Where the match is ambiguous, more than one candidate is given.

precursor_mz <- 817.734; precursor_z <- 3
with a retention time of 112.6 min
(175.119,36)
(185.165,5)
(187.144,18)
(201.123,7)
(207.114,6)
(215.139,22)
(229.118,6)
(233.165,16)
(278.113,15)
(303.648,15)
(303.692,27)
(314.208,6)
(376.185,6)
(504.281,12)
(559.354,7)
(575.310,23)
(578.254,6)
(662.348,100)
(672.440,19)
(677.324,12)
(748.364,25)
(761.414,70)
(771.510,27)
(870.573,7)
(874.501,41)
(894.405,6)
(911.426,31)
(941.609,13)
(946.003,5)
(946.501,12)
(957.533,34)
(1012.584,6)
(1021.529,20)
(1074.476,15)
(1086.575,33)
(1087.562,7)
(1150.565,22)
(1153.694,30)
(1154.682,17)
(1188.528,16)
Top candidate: YGNKDVAYYNLEM[Oxidation]LVSATLDR, probability 0.99
PTMs: oxidation on M13
Formula: C108H167N27O36S
Theoretical neutral mass: 2450.1788 Da
Intensity explained: 71%
Cleavages seen: 14 of 20
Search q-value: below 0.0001
Protein: Phosphoenolpyruvate carboxylase (ppc, Q8DV10)
Location: 645-665
Taxon: Streptococcus mutans
Measured neutral mass: 2450.180 Da
Stretches of unproven order: Y1-D5, T18-D20
Fragment annotation:
(175.119,36) [y1]
(185.165,5) [?]
(187.144,18) [TL-CO internal]
(201.123,7) [LD-CO internal]
(207.114,6) [?]
(215.139,22) [TL internal]
(229.118,6) [LD internal]
(233.165,16) [?]
(278.113,15) [YN internal]
(303.648,15) [?]
(303.692,27) [?]
(314.208,6) [?]
(376.185,6) [?]
(504.281,12) [y4]
(559.354,7) [?]
(575.310,23) [y5]
(578.254,6) [b5]
(662.348,100) [y6]
(672.440,19) [?]
(677.324,12) [b6]
(748.364,25) [b7]
(761.414,70) [y7]
(771.510,27) [?]
(870.573,7) [?]
(874.501,41) [y8]
(894.405,6) [b8-NH3]
(911.426,31) [b8]
(941.609,13) [?]
(946.003,5) [?]
(946.501,12) [?]
(957.533,34) [y9-CH4SO]
(1012.584,6) [?]
(1021.529,20) [y9]
(1074.476,15) [b9]
(1086.575,33) [y10-CH4SO]
(1087.562,7) [?]
(1150.565,22) [y10]
(1153.694,30) [?]
(1154.682,17) [?]
(1188.528,16) [b10]
Probable second peptide in the scan: FLDIKAPNLPTSPDAVVIVATIR/3 at m/z 817.47, with 376.185 b3 | 559.354 y5 | 672.440 y6 | 771.510 y7 | 870.573 y8 | 941.609 y9 | 1012.584 b9 | 1153.694 y11

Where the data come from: organism=Streptococcus mutans serotype C. Sample conditions: material: cytoplasmic membrane; medium: Terleckyj defined medium; genotype: wild type. Proteins were cut into peptides with trypsin. Source instrument: Q Exactive HF.